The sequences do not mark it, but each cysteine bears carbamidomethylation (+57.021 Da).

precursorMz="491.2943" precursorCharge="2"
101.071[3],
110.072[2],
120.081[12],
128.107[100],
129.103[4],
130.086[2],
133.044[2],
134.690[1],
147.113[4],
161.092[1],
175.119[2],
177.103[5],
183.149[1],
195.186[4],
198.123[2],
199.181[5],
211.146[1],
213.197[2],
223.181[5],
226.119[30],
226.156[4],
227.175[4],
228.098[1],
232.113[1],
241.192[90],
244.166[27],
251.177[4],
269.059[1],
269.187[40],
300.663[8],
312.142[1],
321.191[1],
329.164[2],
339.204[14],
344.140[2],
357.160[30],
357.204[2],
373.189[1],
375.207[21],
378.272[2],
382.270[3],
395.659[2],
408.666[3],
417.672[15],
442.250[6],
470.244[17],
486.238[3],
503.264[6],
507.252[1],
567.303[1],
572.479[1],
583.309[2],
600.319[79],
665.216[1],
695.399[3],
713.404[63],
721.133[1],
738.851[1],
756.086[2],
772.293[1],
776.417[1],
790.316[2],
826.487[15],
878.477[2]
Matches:
* [+42.0106]-LILPQMPK [99%]
PTMs: acetylation on the N-terminus
Calculated monoisotopic mass: 980.5729 Da
Precursor error: +1.2 ppm
Bonds covered: 7 of 7
Observed mass: 980.574 Da
Fragment ions:
a1: 128.107
a2: 241.192
y5: 600.319
y6: 713.404
b2: 269.187
internal PQ: 226.119
internal PQM: 357.160
y2: 244.166
y3: 375.207
internal LPQM: 470.244
y7: 826.487
internal LPQ: 339.204
y5++: 300.663
y4: 503.264
internal IL-CO: 199.181
y2-H2O: 226.156
y1: 147.113
b2-H2O: 251.177
y1-H2O: 129.103
internal IL: 227.175
imm Q: 101.071
b3: 382.270
y4-NH3: 486.238
y1-NH3: 130.086
y6++: 357.204
internal PQ-CO: 198.123
internal LP: 211.146
internal LP-CO: 183.149

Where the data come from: The sample was taken from Homo sapiens. For digestion, trypsin was used. The fragments were produced by HCD.